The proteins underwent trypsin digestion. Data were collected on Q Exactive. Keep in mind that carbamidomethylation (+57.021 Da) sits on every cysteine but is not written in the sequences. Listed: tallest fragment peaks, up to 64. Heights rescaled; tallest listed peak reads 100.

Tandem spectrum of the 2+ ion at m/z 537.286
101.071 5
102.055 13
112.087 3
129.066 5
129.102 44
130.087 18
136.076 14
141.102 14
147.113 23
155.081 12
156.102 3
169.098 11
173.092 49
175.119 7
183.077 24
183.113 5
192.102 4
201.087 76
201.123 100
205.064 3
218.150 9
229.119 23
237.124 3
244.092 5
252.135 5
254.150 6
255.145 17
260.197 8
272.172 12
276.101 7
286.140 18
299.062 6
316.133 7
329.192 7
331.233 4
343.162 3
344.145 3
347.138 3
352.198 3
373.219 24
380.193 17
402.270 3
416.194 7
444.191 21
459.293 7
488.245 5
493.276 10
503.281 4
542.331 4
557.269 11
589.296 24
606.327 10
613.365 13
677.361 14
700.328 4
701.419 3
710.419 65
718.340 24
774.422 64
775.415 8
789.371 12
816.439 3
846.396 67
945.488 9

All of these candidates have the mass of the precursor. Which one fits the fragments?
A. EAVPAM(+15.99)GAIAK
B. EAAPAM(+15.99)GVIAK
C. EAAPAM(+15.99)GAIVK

Option A.

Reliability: confident
Ion assignments:
internal GA-CO 101.071
a_1 102.055
internal GA 129.066
y_1-H2O 129.102
y_1-NH3 130.087
internal PA-CO 141.102
y_1 147.113
internal PA 169.098
a_2 173.092
b_2-H2O 183.077
b_2 201.087
y_2-NH3 201.123
internal M(+15.99)G 205.064
y_2 218.150
internal AM(+15.99)G 276.101
internal PAM(+15.99) 316.133
y_3 331.233
internal AM(+15.99)GA 347.138
y_4 402.270
internal PAM(+15.99)GA 444.191
y_5 459.293
y_6-CH4SO 542.331
y_6-NH3 589.296
y_6 606.327
y_7-CH4SO 613.365
y_7 677.361
y_8-CH4SO 710.419
y_8 774.422